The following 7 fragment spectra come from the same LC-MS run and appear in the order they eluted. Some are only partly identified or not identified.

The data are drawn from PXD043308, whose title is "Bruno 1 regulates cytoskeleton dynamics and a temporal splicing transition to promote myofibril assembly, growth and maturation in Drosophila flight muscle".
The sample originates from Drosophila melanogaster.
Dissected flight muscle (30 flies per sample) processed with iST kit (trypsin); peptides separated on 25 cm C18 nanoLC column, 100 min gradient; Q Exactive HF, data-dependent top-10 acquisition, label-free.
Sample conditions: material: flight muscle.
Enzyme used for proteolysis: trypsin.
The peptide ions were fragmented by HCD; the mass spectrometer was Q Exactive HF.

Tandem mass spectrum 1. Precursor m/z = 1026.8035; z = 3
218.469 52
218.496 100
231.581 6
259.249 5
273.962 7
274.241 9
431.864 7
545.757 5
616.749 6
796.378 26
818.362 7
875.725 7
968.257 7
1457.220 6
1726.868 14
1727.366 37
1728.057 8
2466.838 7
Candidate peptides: none found
Measured neutral mass: 3077.389 Da

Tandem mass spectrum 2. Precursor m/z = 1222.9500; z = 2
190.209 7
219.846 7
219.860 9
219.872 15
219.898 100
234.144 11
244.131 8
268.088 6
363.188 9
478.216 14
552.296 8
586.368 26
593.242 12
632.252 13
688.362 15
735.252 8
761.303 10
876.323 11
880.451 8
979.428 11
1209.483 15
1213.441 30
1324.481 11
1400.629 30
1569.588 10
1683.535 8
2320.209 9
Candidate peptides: unknown
Measured neutral mass: 2443.885 Da

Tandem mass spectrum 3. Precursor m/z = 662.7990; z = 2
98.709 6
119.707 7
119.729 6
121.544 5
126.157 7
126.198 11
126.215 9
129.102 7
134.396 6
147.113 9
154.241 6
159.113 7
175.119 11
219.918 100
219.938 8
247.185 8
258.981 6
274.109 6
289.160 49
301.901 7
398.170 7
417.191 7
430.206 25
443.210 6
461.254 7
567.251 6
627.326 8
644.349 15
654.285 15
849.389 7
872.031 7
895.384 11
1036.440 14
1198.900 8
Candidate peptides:
1) RASDAQEYDGGR - 70%
Measured neutral mass: 1323.583 Da
Annotation:
98.709 6 n/a
119.707 7 n/a
119.729 6 n/a
121.544 5 n/a
126.157 7 n/a
126.198 11 n/a
126.215 9 n/a
129.102 7 n/a
134.396 6 n/a
147.113 9 n/a
154.241 6 n/a
159.113 7 n/a
175.119 11 y1
219.918 100 n/a
219.938 8 n/a
247.185 8 n/a
258.981 6 n/a
274.109 6 n/a
289.160 49 y3
301.901 7 n/a
398.170 7 n/a
417.191 7 n/a
430.206 25 b4
443.210 6 n/a
461.254 7 n/a
567.251 6 y5
627.326 8 n/a
644.349 15 n/a
654.285 15 precursor-NH3++
849.389 7 n/a
872.031 7 n/a
895.384 11 y8
1036.440 14 b9
1198.900 8 n/a

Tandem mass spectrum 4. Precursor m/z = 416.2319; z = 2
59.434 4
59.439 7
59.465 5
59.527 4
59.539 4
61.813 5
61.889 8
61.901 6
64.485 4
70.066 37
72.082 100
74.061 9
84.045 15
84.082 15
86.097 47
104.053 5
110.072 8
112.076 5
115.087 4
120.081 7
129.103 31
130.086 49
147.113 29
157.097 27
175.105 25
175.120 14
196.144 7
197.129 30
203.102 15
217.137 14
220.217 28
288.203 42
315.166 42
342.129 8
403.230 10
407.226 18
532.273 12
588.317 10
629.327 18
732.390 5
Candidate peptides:
1) VSLEQAGK - 75%
Measured neutral mass: 830.449 Da
Annotation:
59.434 4 n/a
59.439 7 n/a
59.465 5 n/a
59.527 4 n/a
59.539 4 n/a
61.813 5 n/a
61.889 8 n/a
61.901 6 n/a
64.485 4 n/a
70.066 37 n/a
72.082 100 imm(V)
74.061 9 n/a
84.045 15 imm(E-H2O)
84.082 15 imm(K-NH3)
86.097 47 imm(L/I)
104.053 5 n/a
110.072 8 n/a
112.076 5 n/a
115.087 4 n/a
120.081 7 n/a
129.103 31 y1-H2O
130.086 49 y1-NH3
147.113 29 y1
157.097 27 n/a
175.105 25 n/a
175.120 14 n/a
196.144 7 n/a
197.129 30 n/a
203.102 15 n/a
217.137 14 n/a
220.217 28 n/a
288.203 42 n/a
315.166 42 n/a
342.129 8 n/a
403.230 10 y4
407.226 18 precursor-H2O++
532.273 12 y5
588.317 10 n/a
629.327 18 n/a
732.390 5 y7

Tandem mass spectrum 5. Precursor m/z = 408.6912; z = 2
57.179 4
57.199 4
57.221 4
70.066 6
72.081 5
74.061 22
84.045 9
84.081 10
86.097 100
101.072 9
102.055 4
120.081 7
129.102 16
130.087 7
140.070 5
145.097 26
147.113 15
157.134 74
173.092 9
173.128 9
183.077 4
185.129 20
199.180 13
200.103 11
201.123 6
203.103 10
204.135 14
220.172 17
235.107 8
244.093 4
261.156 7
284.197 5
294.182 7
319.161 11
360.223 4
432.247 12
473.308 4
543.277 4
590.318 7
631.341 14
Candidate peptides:
1) SPTPDDGK - 50%
Measured neutral mass: 815.368 Da
Annotation:
57.179 4 n/a
57.199 4 n/a
57.221 4 n/a
70.066 6 imm(P)
72.081 5 n/a
74.061 22 imm(T)
84.045 9 n/a
84.081 10 imm(K-NH3)
86.097 100 n/a
101.072 9 n/a
102.055 4 n/a
120.081 7 n/a
129.102 16 y1-H2O
130.087 7 y1-NH3
140.070 5 n/a
145.097 26 n/a
147.113 15 y1
157.134 74 n/a
173.092 9 n/a
173.128 9 n/a
183.077 4 n/a
185.129 20 n/a
199.180 13 n/a
200.103 11 n/a
201.123 6 n/a
203.103 10 n/a
204.135 14 y2
220.172 17 n/a
235.107 8 n/a
244.093 4 n/a
261.156 7 n/a
284.197 5 n/a
294.182 7 n/a
319.161 11 y3
360.223 4 n/a
432.247 12 n/a
473.308 4 n/a
543.277 4 n/a
590.318 7 n/a
631.341 14 n/a

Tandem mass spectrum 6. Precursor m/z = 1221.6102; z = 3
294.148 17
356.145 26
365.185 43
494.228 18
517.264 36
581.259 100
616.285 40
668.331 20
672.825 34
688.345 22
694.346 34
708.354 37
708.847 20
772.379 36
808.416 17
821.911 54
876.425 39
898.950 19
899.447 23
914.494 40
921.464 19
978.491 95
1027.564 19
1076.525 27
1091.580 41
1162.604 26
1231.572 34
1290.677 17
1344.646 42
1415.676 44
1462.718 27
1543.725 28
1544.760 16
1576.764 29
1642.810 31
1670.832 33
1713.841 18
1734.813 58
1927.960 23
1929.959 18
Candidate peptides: no confident match
Measured neutral mass: 3661.809 Da

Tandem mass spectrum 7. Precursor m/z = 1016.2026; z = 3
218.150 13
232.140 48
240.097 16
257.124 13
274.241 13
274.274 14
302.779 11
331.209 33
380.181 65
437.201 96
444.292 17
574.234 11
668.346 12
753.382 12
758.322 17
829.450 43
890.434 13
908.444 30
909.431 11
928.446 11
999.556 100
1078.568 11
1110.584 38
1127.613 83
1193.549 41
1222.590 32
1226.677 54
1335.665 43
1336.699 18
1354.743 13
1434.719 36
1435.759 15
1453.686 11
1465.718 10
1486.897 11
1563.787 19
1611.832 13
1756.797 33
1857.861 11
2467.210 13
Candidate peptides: none found
Measured neutral mass: 3045.586 Da